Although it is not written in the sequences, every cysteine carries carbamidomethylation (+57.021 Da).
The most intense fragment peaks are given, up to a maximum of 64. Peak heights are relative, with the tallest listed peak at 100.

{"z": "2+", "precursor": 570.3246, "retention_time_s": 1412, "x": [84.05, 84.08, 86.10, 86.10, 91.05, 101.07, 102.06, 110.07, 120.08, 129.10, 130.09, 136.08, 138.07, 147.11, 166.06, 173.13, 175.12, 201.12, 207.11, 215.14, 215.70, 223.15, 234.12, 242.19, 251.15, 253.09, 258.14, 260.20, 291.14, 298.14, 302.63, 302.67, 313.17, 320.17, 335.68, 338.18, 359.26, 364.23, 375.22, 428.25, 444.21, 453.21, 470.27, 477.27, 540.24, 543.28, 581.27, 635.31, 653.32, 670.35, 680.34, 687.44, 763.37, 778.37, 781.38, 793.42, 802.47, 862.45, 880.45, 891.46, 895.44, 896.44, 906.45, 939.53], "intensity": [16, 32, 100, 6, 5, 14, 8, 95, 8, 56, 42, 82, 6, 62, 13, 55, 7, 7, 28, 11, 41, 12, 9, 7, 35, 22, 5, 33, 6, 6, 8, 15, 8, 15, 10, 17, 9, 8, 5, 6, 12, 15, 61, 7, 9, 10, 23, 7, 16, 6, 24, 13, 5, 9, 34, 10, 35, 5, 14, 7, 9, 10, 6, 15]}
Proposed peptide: SLHDSLQVIK
Certainty: 99%
PTMs: none
Precursor mass error: +0.0 ppm
Backbone bonds with an ion: 8 of 9
From protein: T-complex protein 1 subunit alpha (EmuJ_000826700, A0A068YEM2)
Position in protein: 395-404
Organism: Echinococcus multilocularis
Observed mass: 1138.635 Da
Residues whose order the peaks leave open: S1-L2
Explained peaks: 86.10 imm(L/I), 110.07 imm(H), 147.11 y1, 470.27 y8++, 129.10 y1-H2O, 173.13 a2, 130.09 y1-NH3, 802.47 y7, 251.15 internal LH, 781.38 b7, 260.20 y2, 84.08 imm(K-NH3), 253.09 internal HD, 338.18 b3, 84.05 imm(Q-NH3), 653.32 b6, 320.17 b3-H2O, 453.21 b4, 939.53 y8, 101.07 imm(Q), 880.45 b8, 687.44 y6, 223.15 internal LH-CO, 444.21 internal DSLQ, 540.24 b5, 359.26 y3, 635.31 b6-H2O, 201.12 b2, 242.19 y2-H2O, 428.25 internal SLQV, 862.45 b8-H2O, 763.37 b7-H2O

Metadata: The sample analysed here came from Echinococcus multilocularis. Recorded for this sample: material: metacestode vesicle tissue; method: nanoLC C18, Q Exactive, data-dependent label-free. For digestion, trypsin was used. Frag. method: HCD.